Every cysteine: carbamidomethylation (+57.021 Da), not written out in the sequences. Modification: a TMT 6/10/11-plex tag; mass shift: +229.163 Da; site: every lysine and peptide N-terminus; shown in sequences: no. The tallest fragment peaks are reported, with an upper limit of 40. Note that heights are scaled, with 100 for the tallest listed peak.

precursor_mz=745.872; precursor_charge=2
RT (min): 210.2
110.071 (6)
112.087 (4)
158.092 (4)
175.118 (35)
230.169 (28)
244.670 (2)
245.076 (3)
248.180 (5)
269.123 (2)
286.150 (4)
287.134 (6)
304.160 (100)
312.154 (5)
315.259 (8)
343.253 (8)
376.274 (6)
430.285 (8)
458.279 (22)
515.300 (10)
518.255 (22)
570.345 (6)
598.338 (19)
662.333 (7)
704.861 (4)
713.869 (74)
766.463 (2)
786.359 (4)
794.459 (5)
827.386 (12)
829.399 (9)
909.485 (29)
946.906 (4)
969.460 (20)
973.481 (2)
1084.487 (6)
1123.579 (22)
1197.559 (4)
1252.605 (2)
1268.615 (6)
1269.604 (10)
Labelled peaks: y1 +R = 175.118, y2 +E = 304.160, y4 +VD = 518.255, y7 +PVD = 829.399, b1 +L = 343.253, b2 +D = 458.279, b3 +G = 515.300, b4 +M[Oxidation] = 662.333, b7 +PVD = 973.481, y1-NH3 = 158.092, y2-H2O = 286.150, y2-NH3 = 287.134, y9-CH4SO = 969.460, y10-CH4SO = 1084.487, b4-CH4SO = 598.338, b6-CH4SO = 794.459, b7-CH4SO = 909.485, b9-CH4SO = 1123.579, a1 = 315.259, a2 = 430.285, prec-CH4SO(2+) = 713.869, int(DE) = 245.076, int(PVD) = 312.154, imm R-NH3 = 112.087, cleaved tag = 230.169
Sequences that fit:
* LDGM[Oxidation]PVDVDER - 99%
Mods: oxidation on M4; Molecular formula: C59[13C]4H104N15[15N]O23S; Share of listed intensity explained: 86%; Bonds covered: 7 of 10; Protein's organism: Chlamydomonas reinhardtii; Observed mass: 1489.729 Da; Order not shown by the fragments: P5-D7, V8-D9

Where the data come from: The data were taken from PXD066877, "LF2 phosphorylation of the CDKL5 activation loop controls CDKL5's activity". Sample: Chlamydomonas reinhardtii. Sample conditions: method: TMT 6-plex, Q Exactive Plus. Peptides were generated by digestion with trypsin. Fragmentation method: HCD.